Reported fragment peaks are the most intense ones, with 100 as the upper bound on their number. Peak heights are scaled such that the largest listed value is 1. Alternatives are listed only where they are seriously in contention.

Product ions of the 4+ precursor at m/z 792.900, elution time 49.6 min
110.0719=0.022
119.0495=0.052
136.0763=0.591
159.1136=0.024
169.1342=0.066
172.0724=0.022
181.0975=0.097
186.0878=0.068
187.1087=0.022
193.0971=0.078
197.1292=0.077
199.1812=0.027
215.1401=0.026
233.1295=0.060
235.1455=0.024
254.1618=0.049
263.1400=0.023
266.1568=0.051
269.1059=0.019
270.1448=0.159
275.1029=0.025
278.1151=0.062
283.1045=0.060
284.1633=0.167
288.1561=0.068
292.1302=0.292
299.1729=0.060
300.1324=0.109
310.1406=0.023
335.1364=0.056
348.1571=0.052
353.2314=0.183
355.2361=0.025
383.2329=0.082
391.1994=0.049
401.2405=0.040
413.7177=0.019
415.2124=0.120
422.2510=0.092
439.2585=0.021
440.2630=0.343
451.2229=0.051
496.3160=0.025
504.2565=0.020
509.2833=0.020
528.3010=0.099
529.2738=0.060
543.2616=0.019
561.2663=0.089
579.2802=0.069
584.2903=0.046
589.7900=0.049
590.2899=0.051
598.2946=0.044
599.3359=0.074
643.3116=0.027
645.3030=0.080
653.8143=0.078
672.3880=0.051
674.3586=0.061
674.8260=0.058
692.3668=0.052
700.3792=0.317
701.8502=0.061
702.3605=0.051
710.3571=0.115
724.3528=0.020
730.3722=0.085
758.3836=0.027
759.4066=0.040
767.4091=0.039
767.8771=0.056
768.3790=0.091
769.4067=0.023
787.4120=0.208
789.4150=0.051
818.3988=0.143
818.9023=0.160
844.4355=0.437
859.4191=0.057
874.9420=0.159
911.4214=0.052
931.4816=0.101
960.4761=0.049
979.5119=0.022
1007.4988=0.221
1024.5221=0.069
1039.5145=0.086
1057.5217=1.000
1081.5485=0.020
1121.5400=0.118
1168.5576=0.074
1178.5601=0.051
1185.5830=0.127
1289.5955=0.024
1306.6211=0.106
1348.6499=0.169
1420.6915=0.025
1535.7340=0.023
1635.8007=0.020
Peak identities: {"Imm-H": 110.0719, "Imm-Y": 136.0763, "internal VS-CO": 159.1136, "internal PV-CO": 169.1342, "internal NG": 172.0724, "internal GQ": 186.0878, "internal VS": 187.1087, "internal PV": 197.1292, "internal LT": 215.1401, "internal VY-CO": 235.1455, "b2": 254.1618, "internal VY": 263.1400, "internal MH": 269.1059, "internal TSV-H2O": 270.1448, "internal YN": 278.1151, "internal PVS": 284.1633, "internal TSV": 288.1561, "internal YQ": 292.1302, "internal GQL": 299.1729, "internal NGQ": 300.1324, "internal GYN": 335.1364, "internal SPY": 348.1571, "b3": 353.2314, "internal QLL": 355.2361, "internal VYQ": 391.1994, "internal LTSV": 401.2405, "b8-H2O 2+": 413.7177, "y3": 415.2124, "b4-H2O": 422.2510, "b4": 440.2630, "internal TSVY": 451.2229, "b9 2+": 504.2565, "y4": 528.3010, "y10-H2O 2+": 584.2903, "b11 2+": 589.7900, "b11 2+ iso1": 590.2899, "y5": 599.3359, "internal PTEMAL": 643.3116, "b12-NH3 2+": 645.3030, "b12 2+": 653.8143, "a6": 672.3880, "y11 2+": 674.8260, "b6": 700.3792, "b13-NH3 2+": 701.8502, "b13 2+": 710.3571, "y12 2+": 724.3528, "y6": 730.3722, "b14-NH3 2+": 758.3836, "y13 2+": 767.8771, "y13 2+ iso1": 768.3790, "b7-H2O": 769.4067, "b7": 787.4120, "y14 2+": 818.3988, "y14 2+ iso1": 818.9023, "b8": 844.4355, "y7": 859.4191, "y15 2+": 874.9420, "y16 2+": 931.4816, "y8": 960.4761, "b9": 1007.4988, "y9-H2O": 1039.5145, "y9": 1057.5217, "b10": 1121.5400, "y10-NH3": 1168.5576, "b11": 1178.5601, "y10": 1185.5830, "b12-NH3": 1289.5955, "b12": 1306.6211, "y11": 1348.6499, "y14": 1635.8007}
Best candidate: RPVSPYSGYNGQLLTSVYQPTEMALMHK at M+1, strong, 90%
Modifications: none
Theoretical neutral mass: 3166.5580 Da
Intensity explained: 85%
Species: Homo sapiens

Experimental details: The origin of the sample is Homo sapiens. enzyme=trypsin. Fragmentation method: HCD.